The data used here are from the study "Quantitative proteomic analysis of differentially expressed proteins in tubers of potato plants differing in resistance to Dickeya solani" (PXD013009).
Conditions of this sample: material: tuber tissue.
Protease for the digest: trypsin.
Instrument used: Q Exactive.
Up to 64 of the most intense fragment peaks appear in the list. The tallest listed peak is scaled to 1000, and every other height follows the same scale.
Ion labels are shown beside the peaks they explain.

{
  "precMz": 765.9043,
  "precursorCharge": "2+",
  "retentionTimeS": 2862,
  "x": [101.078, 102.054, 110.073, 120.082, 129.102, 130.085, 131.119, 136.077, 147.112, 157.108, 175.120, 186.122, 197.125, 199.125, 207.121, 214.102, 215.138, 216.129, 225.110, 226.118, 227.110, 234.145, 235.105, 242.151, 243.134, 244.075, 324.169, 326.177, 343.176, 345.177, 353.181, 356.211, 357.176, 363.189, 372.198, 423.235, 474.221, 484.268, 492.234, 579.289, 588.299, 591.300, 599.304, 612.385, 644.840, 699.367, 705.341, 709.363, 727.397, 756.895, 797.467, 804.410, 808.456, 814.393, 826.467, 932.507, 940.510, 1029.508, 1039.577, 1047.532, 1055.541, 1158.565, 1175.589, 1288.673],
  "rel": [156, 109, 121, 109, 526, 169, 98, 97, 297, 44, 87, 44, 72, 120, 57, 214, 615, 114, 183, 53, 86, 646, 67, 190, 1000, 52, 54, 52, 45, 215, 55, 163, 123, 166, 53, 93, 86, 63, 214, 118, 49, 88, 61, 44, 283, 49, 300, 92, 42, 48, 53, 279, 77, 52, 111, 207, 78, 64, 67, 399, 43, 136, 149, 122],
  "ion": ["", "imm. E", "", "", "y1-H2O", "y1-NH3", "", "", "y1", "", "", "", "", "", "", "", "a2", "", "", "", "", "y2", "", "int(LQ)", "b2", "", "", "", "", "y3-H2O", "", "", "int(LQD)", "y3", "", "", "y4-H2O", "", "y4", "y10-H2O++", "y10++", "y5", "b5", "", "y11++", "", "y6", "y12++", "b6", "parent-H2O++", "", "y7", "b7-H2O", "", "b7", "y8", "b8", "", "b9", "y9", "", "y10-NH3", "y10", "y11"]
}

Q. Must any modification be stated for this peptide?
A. No.

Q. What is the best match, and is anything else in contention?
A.
- LELQDKVNVEESK - 99%

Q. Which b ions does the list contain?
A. b2, b5, b6, b7, b8 and b9.